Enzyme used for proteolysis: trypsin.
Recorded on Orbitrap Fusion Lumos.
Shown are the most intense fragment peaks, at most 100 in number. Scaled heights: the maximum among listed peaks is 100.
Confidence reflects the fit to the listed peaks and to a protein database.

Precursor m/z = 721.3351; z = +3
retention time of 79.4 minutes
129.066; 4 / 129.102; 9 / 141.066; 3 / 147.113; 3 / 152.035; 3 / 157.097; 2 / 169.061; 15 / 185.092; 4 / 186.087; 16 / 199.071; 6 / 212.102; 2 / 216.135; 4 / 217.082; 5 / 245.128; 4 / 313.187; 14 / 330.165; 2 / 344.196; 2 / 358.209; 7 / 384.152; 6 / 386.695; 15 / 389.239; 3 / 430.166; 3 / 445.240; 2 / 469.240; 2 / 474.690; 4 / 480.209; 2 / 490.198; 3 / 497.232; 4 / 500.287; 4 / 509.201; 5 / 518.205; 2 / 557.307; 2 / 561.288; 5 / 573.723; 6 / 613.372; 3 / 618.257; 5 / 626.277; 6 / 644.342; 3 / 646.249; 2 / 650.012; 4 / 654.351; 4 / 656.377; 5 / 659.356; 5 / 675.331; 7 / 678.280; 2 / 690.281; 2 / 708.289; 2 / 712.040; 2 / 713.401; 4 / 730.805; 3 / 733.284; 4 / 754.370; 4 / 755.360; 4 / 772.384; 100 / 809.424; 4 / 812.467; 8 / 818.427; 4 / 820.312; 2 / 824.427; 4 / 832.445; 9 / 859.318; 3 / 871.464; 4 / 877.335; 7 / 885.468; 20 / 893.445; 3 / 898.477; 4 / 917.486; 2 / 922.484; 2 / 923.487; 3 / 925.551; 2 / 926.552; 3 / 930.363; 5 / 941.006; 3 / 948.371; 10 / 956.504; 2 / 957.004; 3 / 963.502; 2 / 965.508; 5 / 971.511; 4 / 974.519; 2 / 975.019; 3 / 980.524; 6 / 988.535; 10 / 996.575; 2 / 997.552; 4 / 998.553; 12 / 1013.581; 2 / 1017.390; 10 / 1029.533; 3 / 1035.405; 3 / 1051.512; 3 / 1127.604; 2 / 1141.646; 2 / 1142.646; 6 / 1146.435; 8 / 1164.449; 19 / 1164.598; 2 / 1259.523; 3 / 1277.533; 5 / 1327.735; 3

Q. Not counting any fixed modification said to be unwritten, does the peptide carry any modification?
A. Yes, record oxidation on M4.

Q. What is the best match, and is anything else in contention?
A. SPSM[Oxidation]AQDSGASELLPNGDLEK
Reliability: 0.98

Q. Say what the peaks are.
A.
* 772.384 = y7
* 885.468 = y8
* 1164.449 = b12
* 386.695 = y7++
* 998.553 = y9
* 948.371 = b10
* 1017.390 = b11-H2O
* 129.102 = y1-H2O
* 1146.435 = b12-H2O
* 877.335 = b9
* 675.331 = y6
* 384.152 = internal PNGD
* 626.277 = internal PNGDLE
* 199.071 = internal SE-H2O
* 561.288 = y5
* 930.363 = b10-H2O
* 217.082 = internal SE
* 1277.533 = b13
* 618.257 = b6
* 755.360 = y7-NH3
* 185.092 = b2
* 754.370 = y7-H2O
* 733.284 = b7
* 129.066 = internal GA
* 497.232 = internal PNGDL
* 389.239 = y3
* 490.198 = b5
* 859.318 = b9-H2O
* 147.113 = y1
* 1035.405 = b11
* 1259.523 = b13-H2O
* 330.165 = internal SEL
* 157.097 = a2
* 212.102 = internal PN
* 1127.604 = y10
* 646.249 = internal PSM[Oxidation]AQD
* 820.312 = b8

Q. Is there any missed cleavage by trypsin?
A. The peptide contains none.